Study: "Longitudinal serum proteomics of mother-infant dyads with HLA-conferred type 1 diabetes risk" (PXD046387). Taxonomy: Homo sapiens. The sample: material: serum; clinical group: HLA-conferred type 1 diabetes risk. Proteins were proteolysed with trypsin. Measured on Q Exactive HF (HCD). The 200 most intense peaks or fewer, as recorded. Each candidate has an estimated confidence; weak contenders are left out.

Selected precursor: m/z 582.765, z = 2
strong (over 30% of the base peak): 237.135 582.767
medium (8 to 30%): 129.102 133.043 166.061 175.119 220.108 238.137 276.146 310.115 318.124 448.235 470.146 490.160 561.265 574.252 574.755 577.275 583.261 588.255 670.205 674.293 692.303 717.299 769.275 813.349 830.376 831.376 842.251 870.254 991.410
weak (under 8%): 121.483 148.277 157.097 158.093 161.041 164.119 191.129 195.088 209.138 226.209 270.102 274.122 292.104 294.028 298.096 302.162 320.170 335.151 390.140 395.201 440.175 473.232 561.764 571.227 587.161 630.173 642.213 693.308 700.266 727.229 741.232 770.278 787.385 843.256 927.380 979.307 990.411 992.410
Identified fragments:
y1 +R 175.119
y2 +C(cam) 335.151
y3 +L 448.235
y4 +E 577.275
y5 +D 692.303
b1 +(carb)-L 157.097
b3 +C(cam)R 473.232
b4 +D 588.255
b5 +E 717.299
b6 +L 830.376
b7 +C(cam) 990.411
y1-17 158.093
y2-17 318.124
y5-18 674.293
y7-17 991.410
b4-17 571.227
b5-17 700.266
b6-17 813.349
a1 129.102
parent-17^2+ 574.252
parent^2+ 582.767
int LC(cam) 274.122
immonium C(cam) 133.043
parent-17^2+ isotope 574.755
y5 isotope 693.308
b6 isotope 831.376
y7-17 isotope 992.410
Matches:
1. (carb)-LC(cam)RDELC(cam)R 90%
Mods: carbamylation on the N-terminus, carbamidomethylation on C2 and carbamidomethylation on C7
Intensity explained: 48%
Backbone bonds with an ion: 6 of 7
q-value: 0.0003
Protein: Complement C3 (C3, P01024)
Taxon: Homo sapiens
Measured neutral mass: 1163.515 Da
Order not shown by the fragments: C2-R3